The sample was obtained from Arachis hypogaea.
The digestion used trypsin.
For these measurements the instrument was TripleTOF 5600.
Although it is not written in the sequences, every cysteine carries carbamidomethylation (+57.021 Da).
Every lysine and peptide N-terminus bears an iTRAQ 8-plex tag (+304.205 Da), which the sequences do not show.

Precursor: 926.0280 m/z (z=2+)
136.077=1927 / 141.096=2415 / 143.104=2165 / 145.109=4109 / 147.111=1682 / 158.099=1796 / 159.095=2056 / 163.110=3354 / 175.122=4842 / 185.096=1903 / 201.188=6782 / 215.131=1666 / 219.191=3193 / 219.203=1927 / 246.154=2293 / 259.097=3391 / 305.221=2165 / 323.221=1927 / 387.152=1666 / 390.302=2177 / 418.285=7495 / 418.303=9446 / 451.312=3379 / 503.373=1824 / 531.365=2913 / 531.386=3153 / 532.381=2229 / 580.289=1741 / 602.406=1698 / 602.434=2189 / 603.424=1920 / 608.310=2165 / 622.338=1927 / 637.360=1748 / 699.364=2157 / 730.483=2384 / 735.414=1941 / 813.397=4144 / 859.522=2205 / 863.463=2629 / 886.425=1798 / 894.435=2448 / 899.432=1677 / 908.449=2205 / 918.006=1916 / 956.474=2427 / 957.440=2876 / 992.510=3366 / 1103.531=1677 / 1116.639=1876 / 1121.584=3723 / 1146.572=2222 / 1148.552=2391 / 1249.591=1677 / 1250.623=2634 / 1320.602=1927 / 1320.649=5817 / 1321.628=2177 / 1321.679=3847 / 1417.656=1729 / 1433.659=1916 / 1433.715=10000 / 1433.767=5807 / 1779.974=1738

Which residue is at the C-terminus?
Arginine (R)

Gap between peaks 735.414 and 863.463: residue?
Between the peaks lies a gap of 128.049, matching glutamine (Q), for which the residue mass is 128.059.

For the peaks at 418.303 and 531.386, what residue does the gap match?
The difference is 113.083, which corresponds to leucine or isoleucine (L/I), residue mass 113.084.

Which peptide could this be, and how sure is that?
LLAQEEQLNYLGR
Probability: 0.99
Next best: none

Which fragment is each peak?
{"136.08": "immonium Y", "175.12": "y1", "387.15": "int QEE", "390.30": "a1", "418.30": "b1", "531.39": "b2", "622.34": "y5", "730.48": "b4", "735.41": "y6", "859.52": "b5", "863.46": "y7", "992.51": "y8", "1103.53": "y9-H2O", "1116.64": "b7", "1121.58": "y9", "1320.65": "y11", "1433.72": "y12"}